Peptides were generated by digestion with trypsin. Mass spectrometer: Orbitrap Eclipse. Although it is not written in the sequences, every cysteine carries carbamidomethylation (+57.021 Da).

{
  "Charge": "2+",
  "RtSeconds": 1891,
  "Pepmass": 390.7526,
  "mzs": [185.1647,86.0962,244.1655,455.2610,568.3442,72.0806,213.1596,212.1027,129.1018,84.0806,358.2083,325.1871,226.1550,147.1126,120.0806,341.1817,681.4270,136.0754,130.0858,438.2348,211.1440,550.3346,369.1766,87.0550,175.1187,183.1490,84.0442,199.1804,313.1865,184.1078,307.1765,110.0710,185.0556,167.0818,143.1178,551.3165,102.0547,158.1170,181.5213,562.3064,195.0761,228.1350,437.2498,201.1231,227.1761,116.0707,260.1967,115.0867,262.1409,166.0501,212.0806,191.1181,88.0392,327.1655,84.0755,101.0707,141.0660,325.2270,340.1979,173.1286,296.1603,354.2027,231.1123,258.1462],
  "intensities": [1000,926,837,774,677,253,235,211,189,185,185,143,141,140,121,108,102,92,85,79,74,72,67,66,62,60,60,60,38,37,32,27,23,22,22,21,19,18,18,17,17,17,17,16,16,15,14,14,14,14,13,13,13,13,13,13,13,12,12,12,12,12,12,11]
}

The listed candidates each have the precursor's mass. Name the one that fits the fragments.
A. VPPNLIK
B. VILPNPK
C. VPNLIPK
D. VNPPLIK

VILPNPK, choice B.

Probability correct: 0.99
Peak identities: V immonium 72.08, K-NH3 immonium 84.08, L/I immonium 86.10, N immonium 87.06, y(1)-H2O 129.10, y(1)-NH3 130.09, y(1) 147.11, LP-CO internal 183.15, PN-CO internal 184.11, a(2) 185.16, IL-CO internal 199.18, LP internal 211.14, PN internal 212.10, b(2) 213.16, y(2)-H2O 226.16, IL internal 227.18, y(4)^2 228.14, y(2) 244.17, LPN internal 325.19, y(3)-H2O 340.20, y(3)-NH3 341.18, y(3) 358.21, y(4)-H2O 437.25, y(4)-NH3 438.23, y(4) 455.26, y(5)-NH3 551.32, y(5) 568.34, y(6) 681.43